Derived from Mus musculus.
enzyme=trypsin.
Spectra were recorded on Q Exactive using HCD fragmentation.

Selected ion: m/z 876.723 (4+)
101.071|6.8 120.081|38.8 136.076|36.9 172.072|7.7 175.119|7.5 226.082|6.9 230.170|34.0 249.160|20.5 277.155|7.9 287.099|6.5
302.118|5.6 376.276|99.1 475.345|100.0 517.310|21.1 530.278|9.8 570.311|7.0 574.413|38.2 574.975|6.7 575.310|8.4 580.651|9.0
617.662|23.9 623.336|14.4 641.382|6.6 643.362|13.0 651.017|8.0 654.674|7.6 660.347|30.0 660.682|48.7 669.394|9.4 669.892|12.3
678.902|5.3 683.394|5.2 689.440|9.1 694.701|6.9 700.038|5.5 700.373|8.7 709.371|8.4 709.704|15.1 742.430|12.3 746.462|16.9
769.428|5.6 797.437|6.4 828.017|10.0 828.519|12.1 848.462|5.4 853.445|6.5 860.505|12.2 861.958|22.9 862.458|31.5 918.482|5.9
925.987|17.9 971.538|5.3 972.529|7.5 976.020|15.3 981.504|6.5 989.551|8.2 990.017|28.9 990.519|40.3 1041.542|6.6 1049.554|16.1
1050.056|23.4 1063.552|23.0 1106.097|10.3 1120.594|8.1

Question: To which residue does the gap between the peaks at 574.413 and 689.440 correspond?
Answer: The gap comes to 115.027. The residue that fits is aspartate (D), residue mass 115.027.

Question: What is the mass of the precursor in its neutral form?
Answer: The neutral mass is 3502.863 Da, from (m/z − 1.00728) × 4.

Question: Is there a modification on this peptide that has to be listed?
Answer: Yes, the peptide has a TMT 6/10/11-plex tag on the N-terminus and a TMT 6/10/11-plex tag on K26.

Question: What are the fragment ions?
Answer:
101.071,imm. Q
120.081,imm. F
136.076,imm. Y
172.072,int GN
230.170,cleaved tag
249.160,int IY-CO
277.155,int IY
287.099,int NGD
376.276,y1
475.345,y2
570.311,b7++
574.413,y3
574.975,b13+++
575.310,b13+++ iso1
617.662,b14+++
660.347,b15+++
660.682,b15+++ iso1
683.394,b9++
689.440,y4
709.371,b16+++
709.704,b16+++ iso1
746.462,y5
797.437,b12++
853.445,b13-NH3++
860.505,y6
861.958,b13++
862.458,b13++ iso1
925.987,b14++
971.538,y7-H2O
972.529,y7-NH3
981.504,b15-NH3++
989.551,y7
990.017,b15++
990.519,b15++ iso1
1041.542,y16++
1063.552,b16++

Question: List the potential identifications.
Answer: [TMT6plex]-RNPQREEIIGNGEQQFIYIENGDVVK[TMT6plex] [99%]